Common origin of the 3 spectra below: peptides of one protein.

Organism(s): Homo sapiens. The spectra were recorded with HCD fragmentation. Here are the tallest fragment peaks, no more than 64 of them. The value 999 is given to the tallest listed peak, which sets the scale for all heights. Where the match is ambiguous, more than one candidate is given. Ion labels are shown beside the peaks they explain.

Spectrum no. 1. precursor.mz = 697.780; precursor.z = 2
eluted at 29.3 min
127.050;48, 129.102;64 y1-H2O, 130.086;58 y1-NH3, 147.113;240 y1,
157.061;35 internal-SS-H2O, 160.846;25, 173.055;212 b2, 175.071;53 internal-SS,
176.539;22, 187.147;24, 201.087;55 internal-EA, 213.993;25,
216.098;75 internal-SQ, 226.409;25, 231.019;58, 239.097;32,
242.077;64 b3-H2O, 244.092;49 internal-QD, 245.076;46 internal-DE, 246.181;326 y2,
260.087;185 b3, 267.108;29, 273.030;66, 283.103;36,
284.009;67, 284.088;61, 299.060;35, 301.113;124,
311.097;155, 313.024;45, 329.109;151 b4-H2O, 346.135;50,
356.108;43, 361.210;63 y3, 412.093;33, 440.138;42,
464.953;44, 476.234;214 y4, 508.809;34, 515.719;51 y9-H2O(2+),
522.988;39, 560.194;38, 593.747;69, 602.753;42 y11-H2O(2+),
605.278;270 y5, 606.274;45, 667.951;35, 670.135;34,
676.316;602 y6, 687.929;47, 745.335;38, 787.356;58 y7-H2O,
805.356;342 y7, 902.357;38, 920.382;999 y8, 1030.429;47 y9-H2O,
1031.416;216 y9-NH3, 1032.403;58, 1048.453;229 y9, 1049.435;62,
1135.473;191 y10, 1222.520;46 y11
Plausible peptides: {"GDSSQDEAEDDVK": "near certain"}

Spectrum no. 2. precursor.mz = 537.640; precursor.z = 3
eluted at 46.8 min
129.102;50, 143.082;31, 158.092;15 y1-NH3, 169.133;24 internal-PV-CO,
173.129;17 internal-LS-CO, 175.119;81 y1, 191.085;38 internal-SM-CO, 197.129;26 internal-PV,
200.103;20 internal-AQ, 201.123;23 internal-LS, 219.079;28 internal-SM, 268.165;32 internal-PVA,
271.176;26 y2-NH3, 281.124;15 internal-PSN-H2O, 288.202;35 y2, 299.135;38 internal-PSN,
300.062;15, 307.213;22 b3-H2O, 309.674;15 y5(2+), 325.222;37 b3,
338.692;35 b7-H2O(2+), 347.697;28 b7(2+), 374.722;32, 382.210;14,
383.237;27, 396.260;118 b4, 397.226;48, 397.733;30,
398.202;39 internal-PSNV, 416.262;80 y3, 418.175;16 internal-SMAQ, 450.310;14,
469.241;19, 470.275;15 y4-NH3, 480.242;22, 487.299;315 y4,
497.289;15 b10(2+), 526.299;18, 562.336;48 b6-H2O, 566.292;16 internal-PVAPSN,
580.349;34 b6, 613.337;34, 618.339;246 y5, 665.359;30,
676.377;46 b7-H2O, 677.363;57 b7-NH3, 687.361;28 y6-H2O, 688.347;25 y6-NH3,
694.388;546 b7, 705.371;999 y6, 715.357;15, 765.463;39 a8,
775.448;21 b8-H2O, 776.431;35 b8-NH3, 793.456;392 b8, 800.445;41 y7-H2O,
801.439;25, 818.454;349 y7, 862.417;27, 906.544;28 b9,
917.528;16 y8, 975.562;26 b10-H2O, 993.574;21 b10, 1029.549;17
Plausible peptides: {"KPVAPSNVLSMAQLR": "near certain"}

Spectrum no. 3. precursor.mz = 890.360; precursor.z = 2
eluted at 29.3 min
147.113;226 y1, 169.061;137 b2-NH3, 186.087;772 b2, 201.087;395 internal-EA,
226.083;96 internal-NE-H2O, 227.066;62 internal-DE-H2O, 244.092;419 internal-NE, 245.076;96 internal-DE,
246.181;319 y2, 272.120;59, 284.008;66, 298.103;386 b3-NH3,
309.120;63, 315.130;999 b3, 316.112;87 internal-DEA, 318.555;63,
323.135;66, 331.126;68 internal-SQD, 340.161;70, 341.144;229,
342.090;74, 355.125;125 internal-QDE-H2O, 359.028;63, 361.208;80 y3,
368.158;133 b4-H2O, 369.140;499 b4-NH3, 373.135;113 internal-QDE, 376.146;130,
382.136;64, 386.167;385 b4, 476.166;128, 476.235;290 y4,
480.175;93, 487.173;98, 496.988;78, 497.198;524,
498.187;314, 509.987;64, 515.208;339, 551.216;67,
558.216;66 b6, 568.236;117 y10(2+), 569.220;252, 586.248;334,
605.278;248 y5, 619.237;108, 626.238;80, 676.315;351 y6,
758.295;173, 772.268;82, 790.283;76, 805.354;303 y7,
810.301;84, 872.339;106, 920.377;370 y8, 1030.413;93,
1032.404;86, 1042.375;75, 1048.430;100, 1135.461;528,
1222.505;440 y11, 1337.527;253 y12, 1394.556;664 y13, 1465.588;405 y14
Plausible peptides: {"ANEAGDSSQDEAEDDVK": "near certain"}

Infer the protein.
DNA-directed RNA polymerase III subunit RPC5 (POLR3E, Q9NVU0).

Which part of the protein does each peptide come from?
ANEAGDSSQDEAEDDVK (155-171), GDSSQDEAEDDVK (159-171), KPVAPSNVLSMAQLR (260-274).

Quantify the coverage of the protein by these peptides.
Coverage 5% (32/708 residues).